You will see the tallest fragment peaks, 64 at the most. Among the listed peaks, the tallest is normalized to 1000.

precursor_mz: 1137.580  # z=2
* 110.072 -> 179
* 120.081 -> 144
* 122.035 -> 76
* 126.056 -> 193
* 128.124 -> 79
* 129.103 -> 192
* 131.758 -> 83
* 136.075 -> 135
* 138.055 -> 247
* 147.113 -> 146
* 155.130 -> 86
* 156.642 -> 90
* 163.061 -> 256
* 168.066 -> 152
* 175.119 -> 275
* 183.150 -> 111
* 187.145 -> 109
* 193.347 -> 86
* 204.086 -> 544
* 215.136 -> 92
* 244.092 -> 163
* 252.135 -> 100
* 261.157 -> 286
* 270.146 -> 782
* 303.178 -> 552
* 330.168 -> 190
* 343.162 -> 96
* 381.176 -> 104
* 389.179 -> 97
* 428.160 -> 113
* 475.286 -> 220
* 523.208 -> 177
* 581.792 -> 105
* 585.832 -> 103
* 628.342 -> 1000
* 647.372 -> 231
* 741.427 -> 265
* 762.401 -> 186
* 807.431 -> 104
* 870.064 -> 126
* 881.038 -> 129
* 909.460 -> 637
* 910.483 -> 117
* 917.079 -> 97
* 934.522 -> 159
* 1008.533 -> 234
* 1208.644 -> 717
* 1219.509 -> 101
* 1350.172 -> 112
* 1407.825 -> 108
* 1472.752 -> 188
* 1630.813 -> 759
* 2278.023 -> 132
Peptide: VSTIDQGTTYTVVFDTATLNK
Confidence in the match: 0.99
PTMs: none | Calculated mass: 2273.1427 Da | Intensity explained: 43% | Order not shown by the fragments: V1-Q6, G7-T8, T9-Y10, T11-V12, T16-A17, T18-L19
Assignments:
120.081: immonium F
129.103: y1-H2O+
136.075: immonium Y
147.113: y1+
261.157: y2+
270.146: b3-H2O+
330.168: internal TID
475.286: y4+
647.372: y6+
762.401: y7+
909.460: y8+
1008.533: y9+
1208.644: y11+
1472.752: y13+
1630.813: y15+

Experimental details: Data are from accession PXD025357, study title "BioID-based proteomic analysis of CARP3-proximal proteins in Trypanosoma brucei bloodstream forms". The sample derives from Trypanosoma brucei. The sample: material: cells; time: bloodstream form. The proteins underwent trypsin digestion. Acquired on Q Exactive. Note that fragments of known charge are reported as if singly charged.